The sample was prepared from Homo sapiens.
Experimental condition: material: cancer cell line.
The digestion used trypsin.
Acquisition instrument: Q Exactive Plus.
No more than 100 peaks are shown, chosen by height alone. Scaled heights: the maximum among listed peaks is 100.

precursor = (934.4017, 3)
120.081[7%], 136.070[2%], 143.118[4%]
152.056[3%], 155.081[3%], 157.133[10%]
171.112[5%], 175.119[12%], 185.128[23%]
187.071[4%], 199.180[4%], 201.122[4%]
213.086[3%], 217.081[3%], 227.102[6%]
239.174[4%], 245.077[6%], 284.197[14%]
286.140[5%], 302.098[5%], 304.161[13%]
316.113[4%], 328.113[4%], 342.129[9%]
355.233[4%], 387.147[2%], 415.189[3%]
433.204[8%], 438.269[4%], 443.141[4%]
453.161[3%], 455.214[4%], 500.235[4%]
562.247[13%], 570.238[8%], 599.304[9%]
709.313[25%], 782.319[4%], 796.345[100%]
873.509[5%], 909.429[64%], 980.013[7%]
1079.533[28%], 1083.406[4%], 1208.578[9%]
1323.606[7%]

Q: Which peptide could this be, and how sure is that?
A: ALVADEPEDLDT(+79.97)EDEGLISFEEER - very strong

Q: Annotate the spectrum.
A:
| m/z | ion |
|---|---|
| 120.081 | immonium F |
| 143.118 | internal-VA-28 |
| 157.133 | a2 |
| 171.112 | internal-VA |
| 175.119 | y1 |
| 185.128 | b2 |
| 187.071 | internal-AD |
| 201.122 | internal-IS |
| 217.081 | internal-DE-28 |
| 227.102 | internal-EP |
| 245.077 | internal-DE |
| 284.197 | b3 |
| 286.140 | internal-VAD |
| 302.098 | internal-DEG |
| 304.161 | y2 |
| 316.113 | internal-ADE |
| 342.129 | internal-DEP |
| 355.233 | b4 |
| 415.189 | y3-18 |
| 433.204 | y3 |
| 455.214 | y7^2+ |
| 562.247 | y4 |
| 570.238 | internal-PEDLD |
| 599.304 | b6 |
| 709.313 | y5 |
| 796.345 | y6 |
| 909.429 | y7 |
| 1079.533 | y9 |
| 1208.578 | y10 |
| 1323.606 | y11 |

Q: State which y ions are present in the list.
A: y1, y2, y3, y4, y5, y6, y7, y9, y10 and y11.

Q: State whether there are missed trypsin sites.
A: It has none.

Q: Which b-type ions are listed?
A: b2, b3, b4 and b6.

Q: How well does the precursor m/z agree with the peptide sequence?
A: Compared with the calculated m/z (934.4023), the error amounts to -0.7 ppm.